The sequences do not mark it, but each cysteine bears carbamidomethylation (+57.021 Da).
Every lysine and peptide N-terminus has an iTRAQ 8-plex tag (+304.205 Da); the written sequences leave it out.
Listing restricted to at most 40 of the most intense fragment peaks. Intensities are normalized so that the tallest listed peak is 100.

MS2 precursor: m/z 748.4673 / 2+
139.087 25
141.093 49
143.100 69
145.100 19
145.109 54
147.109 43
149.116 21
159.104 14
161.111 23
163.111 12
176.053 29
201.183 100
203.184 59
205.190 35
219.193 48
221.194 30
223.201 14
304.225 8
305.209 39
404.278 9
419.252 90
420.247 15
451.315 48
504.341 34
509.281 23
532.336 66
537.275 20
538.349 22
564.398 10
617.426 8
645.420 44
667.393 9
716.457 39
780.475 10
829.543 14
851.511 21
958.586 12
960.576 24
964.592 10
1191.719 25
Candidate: NLIALESK (99%)
Mods: only the fixed ones | Chemical formula: C53[13C]14H118N16[15N]2O19 | Calculated mass: 1494.9231 Da | Precursor error: -2.0 ppm | Protein match: Plasma membrane protein (MAE_61940, B0JKG2) | Protein's organism: Microcystis aeruginosa | Neutral mass: 1494.920 Da
Peak labels: whole tag (305.21), b1 (419.25), y1 (451.32), a2 (504.34), b2 (532.34), y2 (538.35), a3 (617.43), b3 (645.42), y3 (667.39), b4 (716.46), y4 (780.48), b5 (829.54), y5 (851.51), b6 (958.59), y6 (964.59)

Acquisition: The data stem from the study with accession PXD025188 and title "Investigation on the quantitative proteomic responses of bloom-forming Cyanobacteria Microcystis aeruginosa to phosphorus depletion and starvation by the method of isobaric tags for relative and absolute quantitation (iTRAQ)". Origin (species): Microcystis aeruginosa. Conditions of this sample: strain: FACHB-905; material: cells; medium: BG-11 with varied phosphorus; time: 7 days; mixed conditions: phosphorus 5.4 mg/L (2 replicates), 0.054 mg/L (3 replicates), 0 mg/L (3 replicates); fraction: SCX fraction 8. The proteins were cleaved with trypsin. Acquired on Q Exactive HF with HCD.